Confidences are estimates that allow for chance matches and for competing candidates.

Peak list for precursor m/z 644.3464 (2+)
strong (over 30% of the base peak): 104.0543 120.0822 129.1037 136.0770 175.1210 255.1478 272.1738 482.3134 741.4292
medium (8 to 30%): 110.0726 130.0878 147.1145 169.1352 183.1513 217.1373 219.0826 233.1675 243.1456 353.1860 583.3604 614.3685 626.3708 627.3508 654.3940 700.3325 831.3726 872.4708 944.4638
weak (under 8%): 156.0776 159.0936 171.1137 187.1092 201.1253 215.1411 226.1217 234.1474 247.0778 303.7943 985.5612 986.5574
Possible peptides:
1. [+42.0106]-M[+15.9949]LLMSATPIPR (prob. 0.95)
Mods: acetylation on the N-terminus and oxidation on M1
Formula: C56H98N14O16S2
Calculated monoisotopic mass: 1286.6727 Da
Backbone bonds with an ion: 8 of 10
Labelled peaks: 255.1478 (y2-NH3), 482.3134 (y4), 104.0543 (immonium M), 175.1210 (y1), 272.1738 (y2), 741.4292 (y7), 872.4708 (y8), 654.3940 (y6), 583.3604 (y5), 986.5574 (y9 M+1), 985.5612 (y9)

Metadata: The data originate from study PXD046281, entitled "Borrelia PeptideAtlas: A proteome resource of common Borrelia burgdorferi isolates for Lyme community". Organism(s): Borreliella burgdorferi. Conditions of this sample: strain: B31; time: stationary phase; method: Q Exactive.